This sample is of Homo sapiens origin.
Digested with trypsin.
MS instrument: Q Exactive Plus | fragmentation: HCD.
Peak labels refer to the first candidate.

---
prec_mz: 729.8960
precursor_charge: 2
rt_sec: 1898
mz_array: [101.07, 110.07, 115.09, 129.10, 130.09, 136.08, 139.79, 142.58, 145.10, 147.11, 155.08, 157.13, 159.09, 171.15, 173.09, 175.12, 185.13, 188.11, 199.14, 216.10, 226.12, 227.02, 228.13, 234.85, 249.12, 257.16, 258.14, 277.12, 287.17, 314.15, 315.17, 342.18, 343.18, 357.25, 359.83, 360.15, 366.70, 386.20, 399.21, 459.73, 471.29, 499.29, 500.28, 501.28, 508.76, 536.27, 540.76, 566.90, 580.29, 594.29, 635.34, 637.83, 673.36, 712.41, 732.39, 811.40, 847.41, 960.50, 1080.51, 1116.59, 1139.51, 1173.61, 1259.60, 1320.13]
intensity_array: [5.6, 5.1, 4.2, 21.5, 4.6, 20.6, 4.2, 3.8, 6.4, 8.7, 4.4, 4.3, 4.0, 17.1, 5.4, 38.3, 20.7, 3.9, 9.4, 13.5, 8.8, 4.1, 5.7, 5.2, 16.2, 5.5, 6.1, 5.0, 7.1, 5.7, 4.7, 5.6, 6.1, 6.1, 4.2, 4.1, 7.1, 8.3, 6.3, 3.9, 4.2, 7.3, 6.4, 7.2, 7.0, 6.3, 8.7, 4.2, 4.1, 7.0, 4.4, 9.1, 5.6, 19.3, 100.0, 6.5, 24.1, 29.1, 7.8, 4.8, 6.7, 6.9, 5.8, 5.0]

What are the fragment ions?
y1+ +R: 175.12
y3+ +SH: 399.21
y4+ +H: 536.27
y5+ +V: 635.34
y6+ +P: 732.39
y7+ +D: 847.41
y8+ +I: 960.50
y10+ +GV: 1116.59
y11+ +G: 1173.61
y12++ +T: 637.83
y13++ +A: 673.36
b2+ +IA: 185.13
b6+: 499.29
a2+: 157.13
a6+: 471.29
internal AT-CO: 145.10
internal AT-H2O: 155.08
internal AT: 173.09
internal TGG: 216.10
internal TGGV: 315.17
imm H: 110.07

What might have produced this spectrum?
IATGGVIDPVHSHR (99%)